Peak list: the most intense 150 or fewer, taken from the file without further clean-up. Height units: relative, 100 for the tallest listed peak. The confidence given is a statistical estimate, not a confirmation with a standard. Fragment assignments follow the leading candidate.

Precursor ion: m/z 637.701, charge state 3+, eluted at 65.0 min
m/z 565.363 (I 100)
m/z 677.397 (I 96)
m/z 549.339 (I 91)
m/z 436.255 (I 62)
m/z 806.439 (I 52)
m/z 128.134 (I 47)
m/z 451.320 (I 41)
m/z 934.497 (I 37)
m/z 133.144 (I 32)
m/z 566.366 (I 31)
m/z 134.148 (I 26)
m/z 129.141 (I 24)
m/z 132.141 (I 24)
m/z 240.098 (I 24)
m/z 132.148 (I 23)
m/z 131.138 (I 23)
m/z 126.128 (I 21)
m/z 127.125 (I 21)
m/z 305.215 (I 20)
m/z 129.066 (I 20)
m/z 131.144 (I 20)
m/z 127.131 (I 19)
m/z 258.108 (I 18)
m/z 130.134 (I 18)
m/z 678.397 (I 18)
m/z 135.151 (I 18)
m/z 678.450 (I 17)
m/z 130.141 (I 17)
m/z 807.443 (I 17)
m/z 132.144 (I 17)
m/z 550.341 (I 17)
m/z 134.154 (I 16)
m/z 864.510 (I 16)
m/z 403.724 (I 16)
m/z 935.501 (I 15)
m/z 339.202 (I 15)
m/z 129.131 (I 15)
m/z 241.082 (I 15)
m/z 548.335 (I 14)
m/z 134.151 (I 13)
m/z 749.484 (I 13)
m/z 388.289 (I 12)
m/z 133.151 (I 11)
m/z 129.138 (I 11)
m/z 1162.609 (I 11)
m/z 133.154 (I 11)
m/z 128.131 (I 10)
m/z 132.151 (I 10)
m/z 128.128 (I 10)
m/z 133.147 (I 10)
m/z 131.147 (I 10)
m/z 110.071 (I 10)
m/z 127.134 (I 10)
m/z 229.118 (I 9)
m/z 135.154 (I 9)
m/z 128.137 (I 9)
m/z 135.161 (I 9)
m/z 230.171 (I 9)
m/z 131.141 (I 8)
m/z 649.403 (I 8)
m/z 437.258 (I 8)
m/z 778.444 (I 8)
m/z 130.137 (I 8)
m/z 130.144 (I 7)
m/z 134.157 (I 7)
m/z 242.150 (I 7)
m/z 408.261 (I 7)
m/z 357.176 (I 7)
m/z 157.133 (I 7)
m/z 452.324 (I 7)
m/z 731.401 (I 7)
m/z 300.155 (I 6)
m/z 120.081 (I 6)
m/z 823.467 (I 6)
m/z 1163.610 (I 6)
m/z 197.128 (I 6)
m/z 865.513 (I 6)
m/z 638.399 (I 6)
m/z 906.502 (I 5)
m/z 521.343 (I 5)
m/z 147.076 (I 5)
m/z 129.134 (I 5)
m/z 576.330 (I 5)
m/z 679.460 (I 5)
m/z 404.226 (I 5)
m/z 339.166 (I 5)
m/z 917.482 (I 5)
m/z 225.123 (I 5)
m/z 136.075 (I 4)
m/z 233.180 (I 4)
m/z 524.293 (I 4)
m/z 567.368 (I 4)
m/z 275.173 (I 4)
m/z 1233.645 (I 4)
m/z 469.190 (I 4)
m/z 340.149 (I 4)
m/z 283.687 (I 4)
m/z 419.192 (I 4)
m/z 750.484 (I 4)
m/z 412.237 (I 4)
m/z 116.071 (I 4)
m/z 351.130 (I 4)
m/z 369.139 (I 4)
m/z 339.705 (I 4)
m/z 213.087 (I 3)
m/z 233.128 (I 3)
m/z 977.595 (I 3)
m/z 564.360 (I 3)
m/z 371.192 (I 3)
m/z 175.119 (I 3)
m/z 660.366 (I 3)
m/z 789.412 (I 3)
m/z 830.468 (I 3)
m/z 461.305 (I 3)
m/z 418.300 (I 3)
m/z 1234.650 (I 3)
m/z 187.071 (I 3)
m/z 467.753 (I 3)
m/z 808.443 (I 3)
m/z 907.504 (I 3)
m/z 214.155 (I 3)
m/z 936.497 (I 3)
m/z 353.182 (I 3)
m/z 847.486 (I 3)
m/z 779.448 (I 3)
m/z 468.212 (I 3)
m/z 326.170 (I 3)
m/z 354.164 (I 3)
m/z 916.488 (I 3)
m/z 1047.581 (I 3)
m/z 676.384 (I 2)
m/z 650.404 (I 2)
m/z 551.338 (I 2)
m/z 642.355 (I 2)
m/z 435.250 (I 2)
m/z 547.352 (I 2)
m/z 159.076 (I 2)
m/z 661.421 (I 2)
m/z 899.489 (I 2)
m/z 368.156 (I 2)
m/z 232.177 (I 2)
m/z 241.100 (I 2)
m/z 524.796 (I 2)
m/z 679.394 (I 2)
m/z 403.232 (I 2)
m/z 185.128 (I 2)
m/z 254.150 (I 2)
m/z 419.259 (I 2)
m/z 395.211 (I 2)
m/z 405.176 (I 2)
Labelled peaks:
565.363 y2
677.397 b3
549.339 b2
436.255 b1
806.439 b4
128.134 reporter
451.320 y1
934.497 b5
133.144 reporter
566.366 y2 iso1
134.148 reporter
129.141 reporter
132.141 reporter
240.098 int. QE-18
132.148 reporter
131.138 reporter
126.128 reporter
127.125 reporter
305.215 tag ion
131.144 reporter
127.131 reporter
258.108 int. QE
130.134 reporter
678.397 b3 iso1
135.151 reporter
678.450 y3
130.141 reporter
807.443 b4 iso1
132.144 reporter
550.341 b2 iso1
134.154 reporter
864.510 y5
935.501 b5 iso1
129.131 reporter
548.335 y2-17
134.151 reporter
749.484 y4
133.151 reporter
129.138 reporter
1162.609 b7
133.154 reporter
128.131 reporter
132.151 reporter
128.128 reporter
133.147 reporter
131.147 reporter
127.134 reporter
229.118 int. LD
135.154 reporter
128.137 reporter
135.161 reporter
131.141 reporter
649.403 a3
437.258 b1 iso1
778.444 a4
130.137 reporter
130.144 reporter
134.157 reporter
242.150 int. LQ
408.261 a1
357.176 int. QLD
157.133 int. AI-28
452.324 y1 iso1
300.155 int. LDA
1163.610 b7 iso1
865.513 y5 iso1
906.502 a5
521.343 a2
129.134 reporter
567.368 y2 iso2
1233.645 b8
750.484 y4 iso1
412.237 y8^3
977.595 y6
371.192 int. LQE
660.366 b3-17
789.412 b4-17
1234.650 b8 iso1
187.071 int. DA
808.443 b4 iso2
907.504 a5 iso1
214.155 int. LQ-28
936.497 b5 iso2
353.182 int. LQE-18
847.486 y5-17
779.448 a4 iso1
916.488 b5-18
1047.581 b6
650.404 a3 iso1
547.352 y2-18
159.076 int. DA-28
661.421 y3-17
241.100 int. QE-18 iso1
185.128 int. AI
Peptide call: [TMTpro]-MLQEQLDAINK[TMTpro]
Assignment confidence: 0.99
Next best: none
PTMs: a TMTpro tag on the N-terminus and a TMTpro tag on K11; Molecular formula: C71[13C]14H145N17[15N]4O25S; Intensity explained: 84%; Bond coverage: 10 of 10; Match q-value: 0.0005; Peptide ends: one end was not made by the enzyme

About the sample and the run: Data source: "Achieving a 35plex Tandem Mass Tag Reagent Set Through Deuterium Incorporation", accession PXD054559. Organism of origin: Homo sapiens. Proteins were digested with trypsin. Ions fragmented via HCD.